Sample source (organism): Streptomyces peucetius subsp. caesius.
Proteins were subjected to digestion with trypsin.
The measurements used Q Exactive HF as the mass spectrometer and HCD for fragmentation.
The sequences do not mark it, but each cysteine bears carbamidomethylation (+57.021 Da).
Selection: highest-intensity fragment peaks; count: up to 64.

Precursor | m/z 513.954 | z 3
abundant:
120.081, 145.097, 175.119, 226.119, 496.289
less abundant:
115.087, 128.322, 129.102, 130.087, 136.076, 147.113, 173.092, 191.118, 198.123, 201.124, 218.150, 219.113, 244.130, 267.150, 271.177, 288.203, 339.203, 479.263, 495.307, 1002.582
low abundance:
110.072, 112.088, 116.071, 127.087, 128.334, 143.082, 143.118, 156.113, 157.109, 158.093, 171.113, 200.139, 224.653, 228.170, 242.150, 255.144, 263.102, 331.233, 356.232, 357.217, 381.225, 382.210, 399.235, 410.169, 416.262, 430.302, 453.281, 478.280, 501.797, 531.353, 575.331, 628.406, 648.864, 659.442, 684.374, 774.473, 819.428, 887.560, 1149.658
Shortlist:
1. TAAFFDLDKTVIAK [99%]
Molecular formula: C72H114N16O21 | Intensity explained: 58% | Bond coverage: 12 of 13 | Protein match: HAD-IB family hydrolase (OGH68_20115, A0ABY6ICS9) | Protein positions: 17-30 | Organism: Streptomyces peucetius | Precursor neutral mass: 1538.840 Da
Labelled peaks:
m/z 115.087: internal AA-28
m/z 120.081: imm(F)
m/z 129.102: y1-18
m/z 130.087: y1-17
m/z 143.082: internal AA
m/z 145.097: a2
m/z 147.113: y1
m/z 173.092: b2
m/z 191.118: internal AF-28
m/z 200.139: y2-18
m/z 201.124: y2-17
m/z 218.150: y2
m/z 219.113: internal AF
m/z 226.119: b3-18
m/z 244.130: b3
m/z 263.102: internal FD
m/z 331.233: y3
m/z 357.217: internal LDK
m/z 410.169: internal FFD
m/z 430.302: y4
m/z 501.797: y9^2
m/z 531.353: y5
m/z 575.331: y10^2
m/z 648.864: y11^2
m/z 659.442: y6
m/z 684.374: y12^2
m/z 774.473: y7
m/z 887.560: y8
m/z 1002.582: y9
m/z 1149.658: y10